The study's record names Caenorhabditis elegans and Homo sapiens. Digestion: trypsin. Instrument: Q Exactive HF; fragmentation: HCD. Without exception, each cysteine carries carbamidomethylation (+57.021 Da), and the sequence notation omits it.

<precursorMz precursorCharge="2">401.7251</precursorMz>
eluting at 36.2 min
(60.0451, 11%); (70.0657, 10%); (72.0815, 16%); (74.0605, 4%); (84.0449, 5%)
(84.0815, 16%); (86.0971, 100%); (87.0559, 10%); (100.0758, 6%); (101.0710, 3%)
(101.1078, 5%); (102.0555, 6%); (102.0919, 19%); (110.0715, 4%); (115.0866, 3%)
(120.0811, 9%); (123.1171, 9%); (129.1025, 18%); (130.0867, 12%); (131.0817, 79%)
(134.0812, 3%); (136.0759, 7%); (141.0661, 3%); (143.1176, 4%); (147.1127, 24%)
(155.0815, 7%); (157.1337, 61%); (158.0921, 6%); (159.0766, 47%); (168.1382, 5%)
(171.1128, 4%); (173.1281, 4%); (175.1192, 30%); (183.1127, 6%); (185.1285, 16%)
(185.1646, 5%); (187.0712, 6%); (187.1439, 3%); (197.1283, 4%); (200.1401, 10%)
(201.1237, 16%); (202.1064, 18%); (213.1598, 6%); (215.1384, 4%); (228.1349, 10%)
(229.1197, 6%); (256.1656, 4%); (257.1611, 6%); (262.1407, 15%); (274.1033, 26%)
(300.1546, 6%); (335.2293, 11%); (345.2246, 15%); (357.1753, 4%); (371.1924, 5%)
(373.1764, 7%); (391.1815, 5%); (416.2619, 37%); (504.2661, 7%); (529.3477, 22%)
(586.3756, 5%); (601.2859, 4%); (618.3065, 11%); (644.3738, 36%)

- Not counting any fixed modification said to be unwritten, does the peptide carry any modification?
  Nope.

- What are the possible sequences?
  SADLAAVR (0.99)

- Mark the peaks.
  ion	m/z
Imm-L/I	86.10
a2	131.08
int LA-28	157.13
b2	159.08
y4	416.26
y6	644.37
y1	175.12
b3	274.10
y5	529.35
int DL-28	201.12
int LA	185.13
Imm-V	72.08
y3	345.22
a1	60.05
y1-17	158.09
y2-17	257.16
int DL	229.12
int ADL	300.15
int AD	187.07
int ADLA	371.19
int AV-28	143.12
int AV	171.11
int LAA	256.17
b2-18	141.07

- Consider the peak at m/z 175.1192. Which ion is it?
  m/z 175.1192, ion y1, the last residue (R), charge 1+.

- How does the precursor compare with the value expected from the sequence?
  Error +1.5 ppm vs. calculated m/z 401.7245.